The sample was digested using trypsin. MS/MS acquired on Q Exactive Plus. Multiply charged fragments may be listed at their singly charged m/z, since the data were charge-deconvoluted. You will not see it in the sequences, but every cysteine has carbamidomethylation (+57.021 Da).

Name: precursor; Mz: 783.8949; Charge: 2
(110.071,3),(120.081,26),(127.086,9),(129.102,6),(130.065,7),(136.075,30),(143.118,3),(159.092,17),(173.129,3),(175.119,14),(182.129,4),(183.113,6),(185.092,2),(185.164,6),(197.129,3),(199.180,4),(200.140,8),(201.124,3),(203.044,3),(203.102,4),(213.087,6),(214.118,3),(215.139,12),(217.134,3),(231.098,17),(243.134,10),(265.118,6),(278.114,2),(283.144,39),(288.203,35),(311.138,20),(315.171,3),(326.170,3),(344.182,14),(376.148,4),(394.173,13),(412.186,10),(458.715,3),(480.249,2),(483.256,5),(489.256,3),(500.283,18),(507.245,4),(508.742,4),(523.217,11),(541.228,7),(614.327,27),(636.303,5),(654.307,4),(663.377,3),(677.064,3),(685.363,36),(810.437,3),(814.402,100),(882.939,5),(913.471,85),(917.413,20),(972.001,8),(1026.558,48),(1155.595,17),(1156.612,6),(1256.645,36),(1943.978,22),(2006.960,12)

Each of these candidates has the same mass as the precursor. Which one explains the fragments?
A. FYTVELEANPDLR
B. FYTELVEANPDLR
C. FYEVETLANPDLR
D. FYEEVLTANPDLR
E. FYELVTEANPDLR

Selected: B, FYTELVEANPDLR. Totals of matched b and y ions: 10 for A, 14 for B, 7 for C, 7 for D and 8 for E.

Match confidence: 99%
Ions assigned:
mz,ion
120.08,imm F
136.08,imm Y
175.12,y1
185.09,int PD-CO
203.10,int TE-CO
213.09,int PD
215.14,int EL-CO
231.10,int TE
243.13,int EL
265.12,int YT
283.14,a2
288.20,y2
311.14,b2
326.17,int PDL
344.18,int TEL
394.17,b3-H2O
412.19,b3
483.26,y4-NH3
500.28,y4
507.25,int YTEL
523.22,b4-H2O
541.23,b4
614.33,y5
636.30,b5-H2O
654.31,b5
685.36,y6
814.40,y7
913.47,y8
1026.56,y9
1155.60,y10
1256.65,y11